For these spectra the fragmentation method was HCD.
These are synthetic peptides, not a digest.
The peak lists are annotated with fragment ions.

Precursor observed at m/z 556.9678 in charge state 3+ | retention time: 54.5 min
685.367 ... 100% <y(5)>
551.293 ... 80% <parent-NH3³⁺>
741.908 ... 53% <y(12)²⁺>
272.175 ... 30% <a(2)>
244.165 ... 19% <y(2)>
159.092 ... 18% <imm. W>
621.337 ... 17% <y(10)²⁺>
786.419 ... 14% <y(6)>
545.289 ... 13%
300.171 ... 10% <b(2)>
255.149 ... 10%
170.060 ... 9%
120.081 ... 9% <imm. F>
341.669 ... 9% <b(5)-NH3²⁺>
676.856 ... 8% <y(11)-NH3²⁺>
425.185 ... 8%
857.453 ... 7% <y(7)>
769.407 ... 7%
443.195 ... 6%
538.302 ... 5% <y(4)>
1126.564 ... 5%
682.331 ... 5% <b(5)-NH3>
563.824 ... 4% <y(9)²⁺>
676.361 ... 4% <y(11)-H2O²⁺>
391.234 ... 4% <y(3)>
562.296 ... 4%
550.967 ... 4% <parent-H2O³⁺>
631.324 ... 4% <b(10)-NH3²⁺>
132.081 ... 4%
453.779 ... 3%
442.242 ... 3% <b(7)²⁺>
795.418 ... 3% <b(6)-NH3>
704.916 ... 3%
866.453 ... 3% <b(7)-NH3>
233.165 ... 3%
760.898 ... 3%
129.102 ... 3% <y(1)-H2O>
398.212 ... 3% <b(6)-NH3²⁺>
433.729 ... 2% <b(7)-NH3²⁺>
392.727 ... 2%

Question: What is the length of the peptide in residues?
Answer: Its length is 13 residues.

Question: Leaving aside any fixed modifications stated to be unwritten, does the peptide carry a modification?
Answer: No modification to report.

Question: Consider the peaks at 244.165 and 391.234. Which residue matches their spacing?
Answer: Between the peaks lies a gap of 147.069, matching phenylalanine (F), for which the residue mass is 147.068.

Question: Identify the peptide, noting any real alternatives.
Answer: WLQDRIATFFFPK
Reliability: confident
Alternative assignments: none

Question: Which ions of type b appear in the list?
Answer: b2 and b7.